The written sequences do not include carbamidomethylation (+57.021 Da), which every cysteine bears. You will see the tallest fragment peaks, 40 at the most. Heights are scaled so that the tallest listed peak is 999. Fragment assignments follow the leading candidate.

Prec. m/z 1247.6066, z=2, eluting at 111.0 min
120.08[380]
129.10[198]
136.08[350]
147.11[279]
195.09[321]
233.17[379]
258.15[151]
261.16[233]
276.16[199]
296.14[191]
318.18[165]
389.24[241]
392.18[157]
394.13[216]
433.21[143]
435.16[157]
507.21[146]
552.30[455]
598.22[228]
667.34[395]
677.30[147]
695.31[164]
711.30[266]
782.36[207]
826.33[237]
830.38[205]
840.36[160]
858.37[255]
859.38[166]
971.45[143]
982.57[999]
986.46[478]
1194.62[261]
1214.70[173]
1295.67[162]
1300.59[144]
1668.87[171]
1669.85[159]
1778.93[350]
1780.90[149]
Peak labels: 147.11: y1 +K; 1194.62: y10; 1295.67: y11 +T; 1668.87: y14 +PYL; 195.09: b2 +GH; 296.14: b3 +T; 826.33: b8; 1300.59: b12; 129.10: y1-H2O; 1780.90: y15-NH3; 433.21: int TPSF; 120.08: F immonium; 136.08: Y immonium
Putative peptide: GHTTANDEPYLTPSFVNNEFIK, good, 90%
PTMs: none | Formula: C112H164N28O37 | Calculated monoisotopic mass: 2493.1812 Da | Error: +7.0 ppm | Backbone bonds with an ion: 6 of 21 | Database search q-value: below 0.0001 | Source protein: methylmalonate-semialdehyde dehydrogenase (CoA acylating) (ALD6, A0A1D8PM94) | Order not fixed by the main ion series: G1-H2, T4-E8, P9-L11, P13-I21

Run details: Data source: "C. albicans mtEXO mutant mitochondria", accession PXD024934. Biological source: Candida albicans. Sample conditions: material: isolated mitochondria; extract: FASP trypsin digest. The protease here was trypsin. Acquired on LTQ Orbitrap Elite with HCD.